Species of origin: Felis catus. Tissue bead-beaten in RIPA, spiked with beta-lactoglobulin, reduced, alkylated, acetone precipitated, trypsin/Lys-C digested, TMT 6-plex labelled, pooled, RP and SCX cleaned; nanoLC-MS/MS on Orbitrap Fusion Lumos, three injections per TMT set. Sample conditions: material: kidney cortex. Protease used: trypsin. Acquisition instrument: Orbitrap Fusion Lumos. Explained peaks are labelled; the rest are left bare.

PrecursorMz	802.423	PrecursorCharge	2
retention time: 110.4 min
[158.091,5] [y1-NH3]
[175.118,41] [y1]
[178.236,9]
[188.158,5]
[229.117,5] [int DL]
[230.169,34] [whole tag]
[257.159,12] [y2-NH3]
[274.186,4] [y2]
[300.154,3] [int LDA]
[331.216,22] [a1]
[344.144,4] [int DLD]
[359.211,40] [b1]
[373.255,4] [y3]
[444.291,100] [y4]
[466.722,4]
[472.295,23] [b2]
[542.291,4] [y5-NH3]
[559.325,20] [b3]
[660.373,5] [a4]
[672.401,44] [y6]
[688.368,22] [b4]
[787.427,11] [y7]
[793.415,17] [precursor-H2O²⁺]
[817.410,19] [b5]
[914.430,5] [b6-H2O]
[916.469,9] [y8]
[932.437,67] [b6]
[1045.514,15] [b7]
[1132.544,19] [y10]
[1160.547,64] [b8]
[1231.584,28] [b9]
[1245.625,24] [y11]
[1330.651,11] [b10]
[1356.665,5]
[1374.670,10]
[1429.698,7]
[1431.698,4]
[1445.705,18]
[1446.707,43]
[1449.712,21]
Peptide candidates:
#1 (tmt)-ELSEEDLDAVVR | 99%
Mods: a TMT 6/10/11-plex tag on the N-terminus
Chemical formula: C65[13C]4H115N16[15N]O26
Calculated monoisotopic mass: 1602.8304 Da
Matched intensity: 84%
Bonds covered: 11 of 11
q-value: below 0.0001
Protein match: Sulfotransferase (LOC101091113, A0ABI7XJ22)
Precursor neutral mass: 1602.831 Da